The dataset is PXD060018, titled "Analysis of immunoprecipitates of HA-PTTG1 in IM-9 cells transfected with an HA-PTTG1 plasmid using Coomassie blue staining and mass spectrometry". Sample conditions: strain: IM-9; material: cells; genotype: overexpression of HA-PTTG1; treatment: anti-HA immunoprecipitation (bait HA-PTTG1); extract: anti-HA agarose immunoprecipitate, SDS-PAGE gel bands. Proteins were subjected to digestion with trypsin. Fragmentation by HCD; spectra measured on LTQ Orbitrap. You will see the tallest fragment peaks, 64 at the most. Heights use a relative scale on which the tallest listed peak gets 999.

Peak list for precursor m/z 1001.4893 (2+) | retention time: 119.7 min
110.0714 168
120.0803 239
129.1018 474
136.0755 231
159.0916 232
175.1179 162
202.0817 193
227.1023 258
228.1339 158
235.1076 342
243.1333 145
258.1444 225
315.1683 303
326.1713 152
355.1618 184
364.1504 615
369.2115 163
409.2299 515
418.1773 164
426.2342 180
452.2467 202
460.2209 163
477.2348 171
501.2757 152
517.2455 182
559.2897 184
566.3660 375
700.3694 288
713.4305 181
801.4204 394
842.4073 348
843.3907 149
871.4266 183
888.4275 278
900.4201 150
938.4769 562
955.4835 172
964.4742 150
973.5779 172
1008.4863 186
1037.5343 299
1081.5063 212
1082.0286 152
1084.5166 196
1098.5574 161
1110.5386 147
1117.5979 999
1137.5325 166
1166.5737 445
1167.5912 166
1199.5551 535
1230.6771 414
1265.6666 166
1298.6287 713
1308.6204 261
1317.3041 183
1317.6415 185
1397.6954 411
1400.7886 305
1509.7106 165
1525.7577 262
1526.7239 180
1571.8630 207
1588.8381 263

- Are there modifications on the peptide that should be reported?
  No, none to report.

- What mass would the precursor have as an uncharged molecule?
  2000.964 Da; that is (m/z − 1.00728) times 2.

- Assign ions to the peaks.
  y11: 1298.6287
b3: 364.1504
y8-NH3: 938.4769
y10: 1199.5551
y1-H2O: 129.1018
y12: 1397.6954
y7: 842.4073
b2: 235.1076
y13: 1525.7577
imm(F): 120.0803
imm(Y): 136.0755
y4: 452.2467
y9: 1084.5166
y8: 955.4835
b4: 477.2348

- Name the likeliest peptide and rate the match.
  YAEIQVVDEIFNEYAAK (confidence 99%)

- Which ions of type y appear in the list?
  y4, y7, y8, y9, y10, y11, y12 and y13.

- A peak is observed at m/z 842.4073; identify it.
  m/z 842.4073 is identified as y7, representing the last 7 residues (FNEYAAK), charge 1+.

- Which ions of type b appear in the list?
  b2, b3 and b4.

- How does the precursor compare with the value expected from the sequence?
  A theoretical m/z of 1001.4938 puts the error at -4.5 ppm.